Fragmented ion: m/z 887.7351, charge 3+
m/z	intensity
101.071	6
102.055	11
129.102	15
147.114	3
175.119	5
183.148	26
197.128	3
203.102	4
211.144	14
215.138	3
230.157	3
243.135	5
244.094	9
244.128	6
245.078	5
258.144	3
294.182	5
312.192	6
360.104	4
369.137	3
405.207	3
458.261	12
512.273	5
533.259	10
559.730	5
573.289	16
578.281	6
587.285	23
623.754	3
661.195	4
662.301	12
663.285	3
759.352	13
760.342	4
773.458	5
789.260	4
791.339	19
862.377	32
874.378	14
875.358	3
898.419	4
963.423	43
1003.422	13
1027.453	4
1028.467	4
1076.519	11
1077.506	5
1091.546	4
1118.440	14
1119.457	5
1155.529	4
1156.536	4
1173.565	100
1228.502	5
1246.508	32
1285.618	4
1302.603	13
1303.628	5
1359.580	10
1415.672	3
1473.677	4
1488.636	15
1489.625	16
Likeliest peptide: KDTIDGEDEDQLEPLTAEEQEEK
Reliability: confident, 99%
Formula: C109H173N27O50
Monoisotopic mass: 2660.1825 Da
Precursor error: +0.4 ppm
Matched intensity: 86%
Neutral mass: 2660.183 Da
Order not fixed by the main ion series: K1-D2, T3-I4, G6-E7
Explained peaks: 101.071 immonium Q, 102.055 immonium E, 129.102 y1-H2O, 147.114 y1, 183.148 int. PL-CO, 197.128 int. TI-H2O, 203.102 y3++, 211.144 int. PL, 215.138 int. TI, 243.135 int. LE, 244.094 int. DQ, 244.128 b2, 245.078 int. ED, 258.144 y2-H2O, 294.182 int. PLT-H2O, 312.192 int. PLT, 360.104 int. DED, 458.261 b4, 512.273 int. PLTAE, 533.259 y4, 559.730 b10++, 573.289 b5, 578.281 y10-H2O++, 587.285 y10++, 623.754 b11++, 662.301 y5, 759.352 b7, 791.339 y6, 862.377 y7, 874.378 b8, 963.423 y8, 1003.422 b9, 1076.519 y9, 1118.440 b10, 1156.536 y10-NH3, 1173.565 y10, 1228.502 b11-H2O, 1246.508 b11, 1302.603 y11, 1359.580 b12, 1415.672 y12, 1488.636 b13

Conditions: Peptides were produced with trypsin as the protease. The instrument in this experiment was Q Exactive.